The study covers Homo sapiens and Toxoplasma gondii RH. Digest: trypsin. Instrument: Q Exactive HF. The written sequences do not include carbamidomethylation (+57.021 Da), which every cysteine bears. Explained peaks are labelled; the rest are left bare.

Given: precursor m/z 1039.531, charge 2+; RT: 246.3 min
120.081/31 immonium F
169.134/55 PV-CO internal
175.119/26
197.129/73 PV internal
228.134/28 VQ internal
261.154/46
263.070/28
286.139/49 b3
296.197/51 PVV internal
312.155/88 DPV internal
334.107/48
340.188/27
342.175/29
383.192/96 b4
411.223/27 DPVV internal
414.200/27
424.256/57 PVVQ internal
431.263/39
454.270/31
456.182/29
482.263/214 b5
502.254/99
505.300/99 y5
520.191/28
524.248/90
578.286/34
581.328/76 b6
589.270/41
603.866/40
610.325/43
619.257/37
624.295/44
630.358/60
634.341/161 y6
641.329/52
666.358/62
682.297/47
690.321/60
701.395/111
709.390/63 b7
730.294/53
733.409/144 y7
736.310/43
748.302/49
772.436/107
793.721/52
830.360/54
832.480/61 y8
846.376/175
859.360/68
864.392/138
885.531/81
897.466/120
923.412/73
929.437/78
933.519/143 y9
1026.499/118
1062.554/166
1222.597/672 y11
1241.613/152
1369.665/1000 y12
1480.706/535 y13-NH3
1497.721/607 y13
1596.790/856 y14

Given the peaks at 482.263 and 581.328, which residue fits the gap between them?
Gap of 99.065 observed, consistent with residue mass 99.068 for valine (V).

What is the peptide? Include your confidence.
VADPVVQFCETVVESSALK (confidence 99%)

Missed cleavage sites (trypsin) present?
It has none.

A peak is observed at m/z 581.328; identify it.
You are looking at b6 at m/z 581.328, which corresponds to the first 6 residues (VADPVV), charge 1+.